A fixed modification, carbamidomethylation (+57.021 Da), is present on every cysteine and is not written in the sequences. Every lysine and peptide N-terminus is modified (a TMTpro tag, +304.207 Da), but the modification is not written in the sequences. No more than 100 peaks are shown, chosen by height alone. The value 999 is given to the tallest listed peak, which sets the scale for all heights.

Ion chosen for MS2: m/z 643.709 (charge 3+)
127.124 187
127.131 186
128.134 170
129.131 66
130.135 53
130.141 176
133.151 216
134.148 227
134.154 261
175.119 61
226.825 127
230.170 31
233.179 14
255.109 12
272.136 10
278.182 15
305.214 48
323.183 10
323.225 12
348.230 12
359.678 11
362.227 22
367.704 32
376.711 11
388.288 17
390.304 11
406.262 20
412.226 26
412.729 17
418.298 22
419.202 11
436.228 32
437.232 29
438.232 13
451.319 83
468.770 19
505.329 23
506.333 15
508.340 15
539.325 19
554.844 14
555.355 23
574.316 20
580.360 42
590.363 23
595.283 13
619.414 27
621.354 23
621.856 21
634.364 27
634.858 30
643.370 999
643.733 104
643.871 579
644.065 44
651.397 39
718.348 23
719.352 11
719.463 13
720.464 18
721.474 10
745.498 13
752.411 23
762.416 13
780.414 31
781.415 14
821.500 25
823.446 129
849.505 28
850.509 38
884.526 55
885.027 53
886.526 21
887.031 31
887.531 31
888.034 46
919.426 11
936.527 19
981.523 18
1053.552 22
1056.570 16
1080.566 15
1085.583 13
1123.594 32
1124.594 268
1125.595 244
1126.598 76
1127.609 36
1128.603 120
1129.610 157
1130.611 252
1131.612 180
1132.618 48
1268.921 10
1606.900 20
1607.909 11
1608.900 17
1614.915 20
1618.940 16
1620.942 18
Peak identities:
| m/z | ion |
|---|---|
| 451.319 | y1 |
| 580.360 | y2 |
| 651.397 | y3 |
| 821.500 | y5 |
| 406.262 | b1 |
| 752.411 | b5 |
| 823.446 | b6 |
| 936.527 | b7 |
| 634.364 | y3-NH3 |
| 305.214 | cleaved tag |
| 127.124 | reporter |
| 127.131 | reporter |
| 128.134 | reporter |
| 129.131 | reporter |
| 130.135 | reporter |
| 130.141 | reporter |
| 133.151 | reporter |
| 134.148 | reporter |
| 134.154 | reporter |
Putative peptide: TTSSAAIATGLAQ(+0.98)K
Reliability: 0.99
Mods: deamidation on Q13
Calculated mass: 1928.1076 Da
Matched intensity: 30%
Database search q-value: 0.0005
Neutral mass: 1928.105 Da

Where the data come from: Digestion protease: trypsin. Instrument = Orbitrap Fusion Lumos.